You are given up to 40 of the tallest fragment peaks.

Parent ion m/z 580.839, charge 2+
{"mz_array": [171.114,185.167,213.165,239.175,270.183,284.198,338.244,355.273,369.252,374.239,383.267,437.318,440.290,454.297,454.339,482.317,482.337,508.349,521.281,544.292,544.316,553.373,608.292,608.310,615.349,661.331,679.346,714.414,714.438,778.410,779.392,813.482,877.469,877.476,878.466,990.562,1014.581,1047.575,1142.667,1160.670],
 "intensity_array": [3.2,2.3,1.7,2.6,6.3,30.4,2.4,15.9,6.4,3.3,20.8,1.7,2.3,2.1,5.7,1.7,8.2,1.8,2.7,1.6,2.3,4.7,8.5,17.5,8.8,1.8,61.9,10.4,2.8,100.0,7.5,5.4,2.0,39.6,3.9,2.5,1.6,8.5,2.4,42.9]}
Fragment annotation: y7 778.410; y6 679.346; precursor 1160.670; y8 877.476; b3 284.198; b4 383.267; y5 608.310; a4 355.273; y7-64 714.414; y6-64 615.349; y10 1047.575; b5 482.337; int GLVV 369.252; int GLV 270.183; a5 454.339; y8-64 813.482; b6 553.373; y3 374.239; b2 171.114; y4 521.281; y9 990.562; y6-18 661.331; b10 1014.581
Peptide call: LGLVVASM[+15.9949]NLK, probability 99%
Modified residues: oxidation on M8 | Intensity explained: 89% | Cleavages seen: 9 of 10 | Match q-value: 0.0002 | From protein: CUB domain-containing protein (D915_001440, A0A4E0S3I2) | Location: 191-201 | Organism: Fasciola hepatica | Stretches of unproven order: N9-L10

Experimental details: The origin of the sample is Fasciola hepatica. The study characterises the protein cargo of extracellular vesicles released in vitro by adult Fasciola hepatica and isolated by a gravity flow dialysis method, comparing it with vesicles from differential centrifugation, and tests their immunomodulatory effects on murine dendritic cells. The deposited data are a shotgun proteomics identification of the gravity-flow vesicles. Experimental condition: material: extracellular vesicles from excretory-secretory products; time: adult stage, 5 h culture; extract: gravity flow dialysis isolation. The sample was digested using trypsin.